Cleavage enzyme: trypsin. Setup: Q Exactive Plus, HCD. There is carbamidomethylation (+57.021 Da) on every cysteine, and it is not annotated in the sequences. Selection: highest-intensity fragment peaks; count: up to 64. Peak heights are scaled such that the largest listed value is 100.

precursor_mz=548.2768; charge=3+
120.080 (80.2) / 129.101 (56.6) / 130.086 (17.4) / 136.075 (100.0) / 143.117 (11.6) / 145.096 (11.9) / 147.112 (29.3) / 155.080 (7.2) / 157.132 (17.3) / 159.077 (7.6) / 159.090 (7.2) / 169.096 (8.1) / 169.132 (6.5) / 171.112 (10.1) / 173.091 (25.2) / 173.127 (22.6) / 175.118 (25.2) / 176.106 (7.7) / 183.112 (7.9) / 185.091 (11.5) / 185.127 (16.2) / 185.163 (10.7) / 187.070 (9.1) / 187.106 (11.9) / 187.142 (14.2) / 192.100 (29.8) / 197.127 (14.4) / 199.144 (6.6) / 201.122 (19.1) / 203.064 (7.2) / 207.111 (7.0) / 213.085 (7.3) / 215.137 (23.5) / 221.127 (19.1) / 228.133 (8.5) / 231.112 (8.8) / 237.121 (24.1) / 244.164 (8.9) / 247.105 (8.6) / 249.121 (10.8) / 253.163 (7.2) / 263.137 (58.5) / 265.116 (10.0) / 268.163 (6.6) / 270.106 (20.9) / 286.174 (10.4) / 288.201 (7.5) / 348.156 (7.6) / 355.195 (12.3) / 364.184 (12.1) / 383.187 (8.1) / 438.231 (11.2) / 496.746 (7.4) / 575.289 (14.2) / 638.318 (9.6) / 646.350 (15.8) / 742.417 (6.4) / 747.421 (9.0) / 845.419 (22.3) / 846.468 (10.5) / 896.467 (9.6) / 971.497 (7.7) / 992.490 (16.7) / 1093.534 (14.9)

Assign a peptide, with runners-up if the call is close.
YTTALTFGNVHGAYK (99%)

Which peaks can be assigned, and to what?
immonium F (120.080), y1-H2O (129.101), y1-NH3 (130.086), immonium Y (136.075), y1 (147.112), a2 (237.121), b2-H2O (247.105), b2 (265.116), int. TAL-H2O (268.163), int. TAL (286.174), b3-H2O (348.156), y3-NH3 (364.184), y4 (438.231), y9^2 (496.746), y5 (575.289), y8 (845.419), y9 (992.490), y10 (1093.534)

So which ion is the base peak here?
The ion at m/z 136.075 is immonium Y, corresponding to the immonium ion of tyrosine.